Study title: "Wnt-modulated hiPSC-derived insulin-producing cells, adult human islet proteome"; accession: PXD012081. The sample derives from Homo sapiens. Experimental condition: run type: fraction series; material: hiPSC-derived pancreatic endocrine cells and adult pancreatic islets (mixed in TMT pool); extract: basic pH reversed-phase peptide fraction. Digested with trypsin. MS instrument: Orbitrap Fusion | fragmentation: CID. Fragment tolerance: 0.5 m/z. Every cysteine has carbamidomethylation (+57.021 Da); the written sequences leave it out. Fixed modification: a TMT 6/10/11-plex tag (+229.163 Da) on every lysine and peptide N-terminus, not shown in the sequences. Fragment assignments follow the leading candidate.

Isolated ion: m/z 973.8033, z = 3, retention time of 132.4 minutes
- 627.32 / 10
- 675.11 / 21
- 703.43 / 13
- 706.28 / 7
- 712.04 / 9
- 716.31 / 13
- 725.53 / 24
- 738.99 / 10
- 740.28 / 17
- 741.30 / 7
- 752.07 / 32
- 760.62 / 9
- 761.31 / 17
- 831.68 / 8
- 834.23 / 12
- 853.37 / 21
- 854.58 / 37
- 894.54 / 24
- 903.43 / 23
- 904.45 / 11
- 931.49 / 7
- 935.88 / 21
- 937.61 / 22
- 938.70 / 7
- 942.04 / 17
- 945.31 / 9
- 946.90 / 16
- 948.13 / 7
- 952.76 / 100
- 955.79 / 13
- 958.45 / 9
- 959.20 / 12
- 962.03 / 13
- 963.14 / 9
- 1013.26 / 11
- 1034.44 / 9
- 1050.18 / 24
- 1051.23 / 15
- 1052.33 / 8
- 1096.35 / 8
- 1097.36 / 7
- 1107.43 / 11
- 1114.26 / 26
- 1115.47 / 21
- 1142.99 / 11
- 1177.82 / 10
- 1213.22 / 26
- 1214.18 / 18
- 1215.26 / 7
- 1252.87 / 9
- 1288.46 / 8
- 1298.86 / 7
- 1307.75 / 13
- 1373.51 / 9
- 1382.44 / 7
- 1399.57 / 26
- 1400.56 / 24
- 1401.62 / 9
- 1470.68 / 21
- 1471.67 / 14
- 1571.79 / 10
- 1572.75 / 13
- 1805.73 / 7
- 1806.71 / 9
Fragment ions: 627.32 = b4 | 706.28 = y6 | 716.31 = b11-H2O++ | 725.53 = b11++ | 740.28 = b5 | 741.30 = b5 isotope | 752.07 = b12-H2O++ | 761.31 = b12++ | 834.23 = y7 | 853.37 = b6 | 903.43 = y15++ | 935.88 = b14++ | 1013.26 = b7 | 1034.44 = b16-H2O++ or y17++ | 1050.18 = y9 | 1051.23 = y9 isotope | 1096.35 = b8-H2O | 1107.43 = b17++ | 1114.26 = b8 | 1142.99 = b18++ | 1213.22 = y10 | 1214.18 = y10 isotope | 1252.87 = y21++ | 1288.46 = y22++ | 1307.75 = b21++ | 1373.51 = b22++ | 1382.44 = y11-NH3 | 1399.57 = y11 | 1400.56 = y11 isotope | 1470.68 = y12 | 1471.67 = y12 isotope | 1571.79 = y13 | 1805.73 = y15 | 1806.71 = y15 isotope
Proposed peptide: DAPNLICTPHTAWYSEQASLEMR (confidence 99%)
PTMs: only the fixed ones; Elemental formula: C124[13C]4H196N33[15N]O40S2; Matched intensity: 53%; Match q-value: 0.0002; Protein match: C-terminal-binding protein 2 (CTBP2, P56545); Residues: 312-334; Species: Homo sapiens; Measured neutral mass: 2918.388 Da